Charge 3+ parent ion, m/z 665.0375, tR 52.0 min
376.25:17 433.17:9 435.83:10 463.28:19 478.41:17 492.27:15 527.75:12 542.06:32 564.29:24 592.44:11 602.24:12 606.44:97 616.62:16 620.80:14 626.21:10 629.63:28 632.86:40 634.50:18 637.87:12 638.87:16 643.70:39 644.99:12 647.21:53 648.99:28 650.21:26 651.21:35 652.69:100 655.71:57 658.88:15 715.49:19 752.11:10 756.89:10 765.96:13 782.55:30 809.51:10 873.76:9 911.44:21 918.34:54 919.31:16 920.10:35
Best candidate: (+229.16)-GRPC(+57.02)K(+42.01)IVEMSTSK(+229.16), probability 99%
Modifications: a TMT 6/10/11-plex tag on the N-terminus, carbamidomethylation on C4, acetylation on K5 and a TMT 6/10/11-plex tag on K13; Chemical formula: C79[13C]8H151N21[15N]2O25S2; Precursor mass error: +0.2 ppm; Backbone bonds with an ion: 9 of 12; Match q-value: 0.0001; Order not shown by the fragments: G1-C4
Explained peaks:
m/z 376.25: y1
m/z 435.83: b5^2+
m/z 463.28: y2
m/z 492.27: b6^2+
m/z 542.06: b7^2+
m/z 564.29: y3
m/z 606.44: b8^2+
m/z 647.21: y9^2+
m/z 651.21: y4
m/z 715.49: b10^2+
m/z 756.89: b11-H2O^2+
m/z 765.96: b11^2+
m/z 782.55: y5
m/z 809.51: b12^2+
m/z 911.44: y6

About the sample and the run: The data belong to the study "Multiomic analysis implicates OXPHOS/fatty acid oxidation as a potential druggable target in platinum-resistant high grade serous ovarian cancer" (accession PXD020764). The origin of the sample is Homo sapiens. Sample conditions: material: cells; health: high grade serous ovarian cancer; extract: acetyl-lysine peptide enrichment (acetylome); multiplexed conditions: cell line pairs (platinum-sensitive and resistant), carboplatin 8 h, 24 h or vehicle, plus bridge channel. Protein cleavage by trypsin. Spectra were recorded on Orbitrap Fusion using CID fragmentation. Fragments were measured at unit resolution, so match them within 0.5 m/z.